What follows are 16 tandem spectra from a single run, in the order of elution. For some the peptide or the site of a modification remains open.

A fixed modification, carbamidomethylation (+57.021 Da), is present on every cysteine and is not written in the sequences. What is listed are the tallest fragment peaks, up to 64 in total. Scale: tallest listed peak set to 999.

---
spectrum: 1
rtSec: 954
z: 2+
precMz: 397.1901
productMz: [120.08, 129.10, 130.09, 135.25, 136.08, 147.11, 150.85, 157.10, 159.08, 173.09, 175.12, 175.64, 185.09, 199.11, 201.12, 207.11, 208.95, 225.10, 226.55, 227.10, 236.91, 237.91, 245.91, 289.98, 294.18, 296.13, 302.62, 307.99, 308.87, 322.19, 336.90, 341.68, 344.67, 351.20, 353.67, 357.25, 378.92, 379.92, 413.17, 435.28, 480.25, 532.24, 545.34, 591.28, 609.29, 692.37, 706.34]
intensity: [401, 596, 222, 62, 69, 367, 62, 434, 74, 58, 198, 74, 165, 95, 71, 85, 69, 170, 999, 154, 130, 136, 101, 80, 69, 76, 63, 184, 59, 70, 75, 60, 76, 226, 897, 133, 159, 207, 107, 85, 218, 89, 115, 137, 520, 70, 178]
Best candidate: SPEEGFK, 0.99
Peak identities: 120.08 = immonium F; 129.10 = y1-18; 130.09 = y1-17; 147.11 = y1; 157.10 = a2; 185.09 = b2; 199.11 = int. PE-28; 227.10 = int. PE; 294.18 = y2; 296.13 = b3-18; 344.67 = y6-18(2+); 351.20 = y3; 353.67 = y6(2+); 413.17 = int. PEEG; 480.25 = y4; 591.28 = y5-18; 609.29 = y5; 706.34 = y6

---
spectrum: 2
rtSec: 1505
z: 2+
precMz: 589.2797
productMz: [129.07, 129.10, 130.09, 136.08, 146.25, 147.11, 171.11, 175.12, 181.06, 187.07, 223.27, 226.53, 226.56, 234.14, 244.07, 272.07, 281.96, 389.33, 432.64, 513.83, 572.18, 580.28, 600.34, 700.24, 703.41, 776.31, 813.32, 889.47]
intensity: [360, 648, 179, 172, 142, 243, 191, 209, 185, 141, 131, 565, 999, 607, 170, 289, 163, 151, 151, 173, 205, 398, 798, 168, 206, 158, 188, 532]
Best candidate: QCGEDQLLSK, 0.90
Peak identities: 129.10 = y1-18; 130.09 = y1-17; 147.11 = y1; 234.14 = y2; 272.07 = b2-17; 572.18 = b5-18; 580.28 = p-18(2+); 700.24 = b6-18; 703.41 = y6; 813.32 = b7-18; 889.47 = y8

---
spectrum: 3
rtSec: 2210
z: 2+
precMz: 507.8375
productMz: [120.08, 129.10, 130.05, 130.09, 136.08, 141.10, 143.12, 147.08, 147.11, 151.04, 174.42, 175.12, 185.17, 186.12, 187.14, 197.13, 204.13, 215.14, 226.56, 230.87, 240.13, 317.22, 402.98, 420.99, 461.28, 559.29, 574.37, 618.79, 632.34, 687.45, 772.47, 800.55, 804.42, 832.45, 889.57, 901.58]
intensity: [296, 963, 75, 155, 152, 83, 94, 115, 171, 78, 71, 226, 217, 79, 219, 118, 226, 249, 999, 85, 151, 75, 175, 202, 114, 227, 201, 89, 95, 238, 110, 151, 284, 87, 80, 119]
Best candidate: ITLLITGKR, 0.99
Peak identities: 175.12 = y1; 187.14 = a2; 197.13 = b2-18; 215.14 = b2; 461.28 = y4; 574.37 = y5; 687.45 = y6; 901.58 = y8

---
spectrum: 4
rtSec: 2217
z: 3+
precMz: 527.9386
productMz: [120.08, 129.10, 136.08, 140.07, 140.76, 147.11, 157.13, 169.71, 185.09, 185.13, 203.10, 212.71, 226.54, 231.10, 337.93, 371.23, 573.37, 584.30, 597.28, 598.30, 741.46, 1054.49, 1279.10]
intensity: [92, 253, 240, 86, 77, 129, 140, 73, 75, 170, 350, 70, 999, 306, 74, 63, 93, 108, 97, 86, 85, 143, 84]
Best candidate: TEIALEEAKADYTK, 0.90
Peak identities: 129.10 = y1-18; 136.08 = immonium Y; 147.11 = y1; 203.10 = a2; 231.10 = b2; 584.30 = y10(2+); 597.28 = y5; 1054.49 = y9

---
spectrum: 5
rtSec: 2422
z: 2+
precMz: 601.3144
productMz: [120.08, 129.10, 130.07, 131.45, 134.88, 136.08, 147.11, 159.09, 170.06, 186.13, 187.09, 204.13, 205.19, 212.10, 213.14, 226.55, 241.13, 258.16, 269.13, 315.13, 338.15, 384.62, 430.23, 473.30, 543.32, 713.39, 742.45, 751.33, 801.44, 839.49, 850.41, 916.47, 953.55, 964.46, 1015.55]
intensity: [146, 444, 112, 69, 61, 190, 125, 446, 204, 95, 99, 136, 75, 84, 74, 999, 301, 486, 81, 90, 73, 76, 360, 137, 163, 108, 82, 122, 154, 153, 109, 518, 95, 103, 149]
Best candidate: WVDAQEGGVIK, 0.99
Peak identities: 129.10 = y1-18; 147.11 = y1; 159.09 = immonium W; 258.16 = a2; 315.13 = int. DAQ; 473.30 = y5; 713.39 = y7-17; 801.44 = y8; 916.47 = y9; 1015.55 = y10
Probably co-isolated: KMGATDFVNPAKLPEGK, 3+, precursor 601.65. Ions: 204.13 = y2; 430.23 = y4; 742.45 = y7; 850.41 = b8; 953.55 = y9; 964.46 = b9

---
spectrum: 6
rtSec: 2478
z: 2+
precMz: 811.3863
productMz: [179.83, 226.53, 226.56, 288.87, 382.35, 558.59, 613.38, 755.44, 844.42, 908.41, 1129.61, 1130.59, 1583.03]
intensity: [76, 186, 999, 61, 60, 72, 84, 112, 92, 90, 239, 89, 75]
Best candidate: TSCGSPNYAAPEVIR, 0.60
Peak identities: 613.38 = y5; 755.44 = y7; 1129.61 = y10

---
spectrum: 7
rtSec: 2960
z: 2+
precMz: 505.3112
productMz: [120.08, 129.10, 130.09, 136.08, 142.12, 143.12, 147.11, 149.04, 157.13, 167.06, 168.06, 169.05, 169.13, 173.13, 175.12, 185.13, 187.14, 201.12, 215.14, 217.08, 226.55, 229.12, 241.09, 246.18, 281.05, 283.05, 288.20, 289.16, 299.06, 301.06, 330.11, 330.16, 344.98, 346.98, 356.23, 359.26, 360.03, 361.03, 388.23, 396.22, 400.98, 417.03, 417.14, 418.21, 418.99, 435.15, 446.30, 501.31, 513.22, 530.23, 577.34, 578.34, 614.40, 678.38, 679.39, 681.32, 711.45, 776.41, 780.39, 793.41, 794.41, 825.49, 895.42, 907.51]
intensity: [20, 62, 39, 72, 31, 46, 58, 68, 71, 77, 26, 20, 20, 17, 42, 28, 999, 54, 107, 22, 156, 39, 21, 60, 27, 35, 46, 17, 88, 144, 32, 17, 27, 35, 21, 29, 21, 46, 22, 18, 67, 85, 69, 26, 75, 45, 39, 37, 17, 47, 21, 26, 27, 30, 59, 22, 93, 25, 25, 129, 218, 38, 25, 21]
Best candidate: ALNPLLVNR, 0.90
Peak identities: 157.13 = a2; 175.12 = y1; 185.13 = b2; 289.16 = y2; 356.23 = y6(2+); 388.23 = y3; 396.22 = b4; 501.31 = y4; 614.40 = y5; 711.45 = y6; 825.49 = y7
Probably co-isolated: TLDTMSLVK, 2+, precursor 504.28. Ions: 147.11 = y1; 215.14 = b2; 246.18 = y2; 330.16 = b3; 359.26 = y3; 446.30 = y4; 577.34 = y5; 793.41 = y7

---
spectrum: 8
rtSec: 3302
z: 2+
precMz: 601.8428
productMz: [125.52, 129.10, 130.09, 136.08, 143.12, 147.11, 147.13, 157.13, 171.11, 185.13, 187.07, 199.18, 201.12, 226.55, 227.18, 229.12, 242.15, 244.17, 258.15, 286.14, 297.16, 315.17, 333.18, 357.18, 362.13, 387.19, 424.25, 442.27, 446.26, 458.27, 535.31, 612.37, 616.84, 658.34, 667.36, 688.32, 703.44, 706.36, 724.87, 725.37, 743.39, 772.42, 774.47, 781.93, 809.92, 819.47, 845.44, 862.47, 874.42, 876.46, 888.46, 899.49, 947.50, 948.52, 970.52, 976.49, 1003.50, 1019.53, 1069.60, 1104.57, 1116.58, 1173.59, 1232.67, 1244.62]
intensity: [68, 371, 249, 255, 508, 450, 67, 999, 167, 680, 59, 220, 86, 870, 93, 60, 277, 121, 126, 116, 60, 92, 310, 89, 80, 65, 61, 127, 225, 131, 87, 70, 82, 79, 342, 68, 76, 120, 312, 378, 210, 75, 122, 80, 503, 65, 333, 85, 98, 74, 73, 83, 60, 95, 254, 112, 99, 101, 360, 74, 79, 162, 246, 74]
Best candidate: LLNSYGIPTPK, 0.99
Peak identities: 129.10 = y1-18; 130.09 = y1-17; 136.08 = immonium Y; 147.11 = y1; 199.18 = a2; 227.18 = b2; 244.17 = y2; 424.25 = y4-18; 442.27 = y4; 612.37 = y6; 845.44 = y8-17; 862.47 = y8
Probably co-isolated: IAGIDTYVARPAELGEK, 3+, precursor 601.66. Ions: 185.13 = b2; 242.15 = b3; 333.18 = y3; 446.26 = y4; 743.39 = y7; 899.49 = y8; 1069.60 = y10; 1232.67 = y11

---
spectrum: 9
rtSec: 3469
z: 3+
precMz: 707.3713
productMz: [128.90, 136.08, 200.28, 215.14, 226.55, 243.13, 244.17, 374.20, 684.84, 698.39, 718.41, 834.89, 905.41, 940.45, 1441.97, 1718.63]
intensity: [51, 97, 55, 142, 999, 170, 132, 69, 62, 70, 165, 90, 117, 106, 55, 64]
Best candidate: VHHVDTTDPSTLVPYLTPK, 0.60
Peak identities: 136.08 = immonium Y; 244.17 = y2; 374.20 = b3; 718.41 = y6; 905.41 = b8

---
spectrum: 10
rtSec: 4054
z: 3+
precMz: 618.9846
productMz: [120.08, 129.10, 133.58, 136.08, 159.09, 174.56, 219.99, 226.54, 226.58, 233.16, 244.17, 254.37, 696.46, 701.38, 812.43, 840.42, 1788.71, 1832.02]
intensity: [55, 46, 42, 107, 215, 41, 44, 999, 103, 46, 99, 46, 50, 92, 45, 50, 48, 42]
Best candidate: LHEEFLAWQASGELPK, 0.60
Peak identities: 120.08 = immonium F; 129.10 = y1-18; 159.09 = immonium W; 244.17 = y2; 701.38 = y7; 812.43 = y8-17; 840.42 = b7

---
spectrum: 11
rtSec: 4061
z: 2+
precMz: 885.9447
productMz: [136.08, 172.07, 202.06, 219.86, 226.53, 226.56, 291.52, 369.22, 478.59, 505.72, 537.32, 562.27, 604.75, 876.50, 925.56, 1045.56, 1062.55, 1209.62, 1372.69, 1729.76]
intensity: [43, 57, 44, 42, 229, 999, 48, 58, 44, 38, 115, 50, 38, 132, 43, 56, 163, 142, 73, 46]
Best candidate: GNINYFGEPLEPAPPR, 0.90
Peak identities: 136.08 = immonium Y; 172.07 = b2; 369.22 = y3; 537.32 = y5; 562.27 = b5; 876.50 = y8; 1062.55 = y10; 1209.62 = y11; 1372.69 = y12

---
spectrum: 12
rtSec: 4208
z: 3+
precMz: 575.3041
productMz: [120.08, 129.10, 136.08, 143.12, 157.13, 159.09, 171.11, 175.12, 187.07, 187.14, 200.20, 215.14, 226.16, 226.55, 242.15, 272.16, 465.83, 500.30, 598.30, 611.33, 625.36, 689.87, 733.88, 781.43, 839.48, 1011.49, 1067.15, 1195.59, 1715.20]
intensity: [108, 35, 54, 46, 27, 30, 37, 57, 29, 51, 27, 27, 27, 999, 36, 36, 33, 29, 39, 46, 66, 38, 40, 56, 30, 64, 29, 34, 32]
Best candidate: GSITGLALDDGLHDLAR, 0.90
Peak identities: 175.12 = y1; 598.30 = y11(2+); 611.33 = y5; 733.88 = y14(2+); 781.43 = y7; 1011.49 = y9; 1195.59 = y11

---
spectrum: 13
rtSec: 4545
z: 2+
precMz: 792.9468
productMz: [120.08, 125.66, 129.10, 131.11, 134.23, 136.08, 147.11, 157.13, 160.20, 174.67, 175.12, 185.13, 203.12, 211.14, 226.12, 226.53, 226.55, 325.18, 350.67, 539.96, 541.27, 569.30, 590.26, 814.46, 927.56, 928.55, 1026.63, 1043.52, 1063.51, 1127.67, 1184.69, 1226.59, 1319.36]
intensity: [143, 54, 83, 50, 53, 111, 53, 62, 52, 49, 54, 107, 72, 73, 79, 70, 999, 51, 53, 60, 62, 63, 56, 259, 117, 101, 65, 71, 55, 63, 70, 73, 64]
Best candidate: LASEGTVLPDVGSLVK, 0.90
Peak identities: 129.10 = y1-18; 147.11 = y1; 157.13 = a2; 185.13 = b2; 541.27 = b6-18; 569.30 = int. PDVGSL; 814.46 = y8; 927.56 = y9; 1026.63 = y10; 1127.67 = y11; 1184.69 = y12

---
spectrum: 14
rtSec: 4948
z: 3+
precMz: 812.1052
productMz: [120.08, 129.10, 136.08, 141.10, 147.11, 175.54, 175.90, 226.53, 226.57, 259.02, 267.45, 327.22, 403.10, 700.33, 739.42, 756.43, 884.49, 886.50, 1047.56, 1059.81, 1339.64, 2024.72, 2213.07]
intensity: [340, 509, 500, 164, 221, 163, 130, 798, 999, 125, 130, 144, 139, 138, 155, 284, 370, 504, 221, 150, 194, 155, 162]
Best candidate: KISELPAFPIQYYAGPGGVEGLK, 0.90
Peak identities: 120.08 = immonium F; 129.10 = y1-18; 136.08 = immonium Y; 147.11 = y1; 739.42 = b7; 756.43 = y8; 884.49 = y10; 886.50 = b8; 1047.56 = y11

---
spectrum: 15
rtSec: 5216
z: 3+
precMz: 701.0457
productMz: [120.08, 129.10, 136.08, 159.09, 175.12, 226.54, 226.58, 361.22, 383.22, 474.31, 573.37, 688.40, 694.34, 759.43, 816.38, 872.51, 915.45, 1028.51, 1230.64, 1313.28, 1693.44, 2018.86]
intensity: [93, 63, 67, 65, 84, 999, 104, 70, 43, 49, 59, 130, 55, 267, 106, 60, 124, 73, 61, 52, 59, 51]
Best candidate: SSAVDRAEVLSNLADVLSVR, 0.90
Peak identities: 175.12 = y1; 361.22 = y3; 474.31 = y4; 573.37 = y5; 688.40 = y6; 759.43 = y7; 816.38 = b8; 872.51 = y8; 915.45 = b9

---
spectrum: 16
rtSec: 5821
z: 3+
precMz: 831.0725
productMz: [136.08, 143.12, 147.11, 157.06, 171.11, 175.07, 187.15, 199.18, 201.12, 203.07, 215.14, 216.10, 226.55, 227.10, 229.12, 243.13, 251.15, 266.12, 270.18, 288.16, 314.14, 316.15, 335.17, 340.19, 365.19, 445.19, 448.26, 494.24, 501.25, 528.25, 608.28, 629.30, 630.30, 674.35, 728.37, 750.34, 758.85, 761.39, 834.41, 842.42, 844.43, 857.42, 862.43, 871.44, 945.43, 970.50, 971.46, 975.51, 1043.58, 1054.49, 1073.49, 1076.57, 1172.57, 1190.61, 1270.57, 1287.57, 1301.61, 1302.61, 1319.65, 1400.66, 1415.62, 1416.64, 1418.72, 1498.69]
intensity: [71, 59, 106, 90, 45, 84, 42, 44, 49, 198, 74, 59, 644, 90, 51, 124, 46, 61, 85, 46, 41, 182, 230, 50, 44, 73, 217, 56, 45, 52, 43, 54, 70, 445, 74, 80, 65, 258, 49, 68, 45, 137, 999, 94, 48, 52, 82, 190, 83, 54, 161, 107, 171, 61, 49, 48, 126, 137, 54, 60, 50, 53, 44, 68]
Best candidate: SDLESYIHQVENTITSPEIGMK, 0.99
Peak identities: 136.08 = immonium Y; 147.11 = y1; 175.07 = a2; 187.15 = int. TI-28; 201.12 = int. DL-28; 203.07 = b2; 215.14 = int. TI; 216.10 = int. NT; 227.10 = int. PE; 229.12 = int. DL; 243.13 = int. LE; 251.15 = int. IH; 266.12 = int. HQ; 288.16 = a3; 314.14 = int. SPE; 316.15 = b3; 335.17 = y3; 340.19 = int. PEI; 365.19 = int. HQV; 445.19 = b4; 448.26 = y4; 494.24 = int. HQVE; 501.25 = int. SYIH; 528.25 = int. PEIGM; 674.35 = y6; 750.34 = b13-17(2+); 758.85 = b13(2+); 761.39 = y7; 842.42 = y15(2+); 844.43 = y8-18; 862.43 = y8; 945.43 = b8; 975.51 = y9; 1073.49 = b9; 1076.57 = y10; 1172.57 = b10; 1190.61 = y11; 1301.61 = b11; 1302.61 = y12-17; 1319.65 = y12; 1418.72 = y13; 1498.69 = b13-18
Probably co-isolated: GLVLIAFSQYLQQCPFDEHVK, 3+, precursor 831.43. Ions: 171.11 = b2; 270.18 = b3; 871.44 = y7; 1287.57 = y10; 1400.66 = y11

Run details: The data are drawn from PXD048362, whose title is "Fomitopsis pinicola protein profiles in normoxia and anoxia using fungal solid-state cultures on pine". Origin (species): Fomitopsis pinicola. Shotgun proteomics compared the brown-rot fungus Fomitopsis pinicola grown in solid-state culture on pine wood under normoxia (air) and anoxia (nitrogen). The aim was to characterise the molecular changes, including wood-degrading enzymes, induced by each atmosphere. Peptides were generated by digestion with trypsin. Acquisition instrument: Orbitrap Exploris 480.